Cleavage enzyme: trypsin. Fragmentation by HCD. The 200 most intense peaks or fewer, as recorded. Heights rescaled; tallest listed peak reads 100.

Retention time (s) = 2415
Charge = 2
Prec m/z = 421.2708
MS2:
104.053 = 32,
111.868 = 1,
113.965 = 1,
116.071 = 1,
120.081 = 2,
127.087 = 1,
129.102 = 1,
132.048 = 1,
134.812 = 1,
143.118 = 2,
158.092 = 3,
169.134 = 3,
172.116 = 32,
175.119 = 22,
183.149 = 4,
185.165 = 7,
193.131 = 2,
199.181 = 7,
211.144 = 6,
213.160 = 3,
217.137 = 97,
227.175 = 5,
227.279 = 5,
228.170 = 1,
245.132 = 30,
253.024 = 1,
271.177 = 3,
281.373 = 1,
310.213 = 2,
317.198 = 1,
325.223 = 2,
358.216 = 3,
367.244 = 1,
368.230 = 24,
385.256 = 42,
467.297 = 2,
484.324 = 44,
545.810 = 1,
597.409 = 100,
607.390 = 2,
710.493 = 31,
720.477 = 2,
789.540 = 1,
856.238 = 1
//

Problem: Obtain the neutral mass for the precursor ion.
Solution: 840.527 Da. Working: subtract the proton mass 1.00728 from the m/z, then multiply by 2.

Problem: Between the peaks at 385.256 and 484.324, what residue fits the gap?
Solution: Peak-to-peak difference 99.068; matches valine (V), residue mass 99.068.

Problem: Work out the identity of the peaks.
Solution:
* 175.119 = y(1) +R
* 385.256 = y(3) +PL
* 484.324 = y(4) +V
* 597.409 = y(5) +I
* 710.493 = y(6) +L
* 245.132 = b(2) +ML
* 358.216 = b(3) +I
* 158.092 = y(1)-NH3
* 271.177 = y(2)-NH3
* 367.244 = y(3)-H2O
* 368.230 = y(3)-NH3
* 467.297 = y(4)-NH3
* 217.137 = a(2)
* 183.149 = internal-PL-CO
* 185.165 = internal-IV-CO
* 199.181 = internal-LI-CO
* 211.144 = internal-PL
* 213.160 = internal-IV
* 227.175 = internal-LI
* 310.213 = internal-IVP
* 104.053 = Imm-M

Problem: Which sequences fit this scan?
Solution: MLIVPLR (0.99)

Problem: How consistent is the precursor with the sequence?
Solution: Taking 421.2700 as the calculated m/z, the error equals +1.8 ppm.